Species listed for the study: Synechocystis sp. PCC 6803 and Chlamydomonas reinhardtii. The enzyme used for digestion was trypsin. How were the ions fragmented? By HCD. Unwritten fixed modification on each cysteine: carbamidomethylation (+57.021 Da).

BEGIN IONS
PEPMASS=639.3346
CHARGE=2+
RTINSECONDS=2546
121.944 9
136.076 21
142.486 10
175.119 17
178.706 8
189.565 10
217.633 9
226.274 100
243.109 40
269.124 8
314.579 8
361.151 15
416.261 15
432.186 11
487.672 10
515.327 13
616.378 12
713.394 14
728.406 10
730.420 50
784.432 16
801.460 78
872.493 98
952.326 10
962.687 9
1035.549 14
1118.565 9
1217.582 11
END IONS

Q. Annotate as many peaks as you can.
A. y1 = 175.119; y3 = 416.261; y4 = 515.327; y5 = 616.378; y6 = 730.420; y7 = 801.460; y8 = 872.493; y9 = 1035.549; b3 = 243.109; y6-NH3 = 713.394; y7-NH3 = 784.432; immonium Y = 136.076

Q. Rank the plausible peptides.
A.
1) AGNYAANTVIQR, 0.99

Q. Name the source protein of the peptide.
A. Adenosine kinase (CHLRE_03g204601v5, A0A2K3DZ72, Chlamydomonas reinhardtii), residues 237 to 248.

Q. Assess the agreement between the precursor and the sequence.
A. The calculated m/z equals 639.3335; accordingly, the error equals +1.8 ppm.

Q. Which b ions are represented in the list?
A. b3.

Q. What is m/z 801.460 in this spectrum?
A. You are looking at y7 at m/z 801.460, which corresponds to the last 7 residues (ANTVIQR), charge 1+.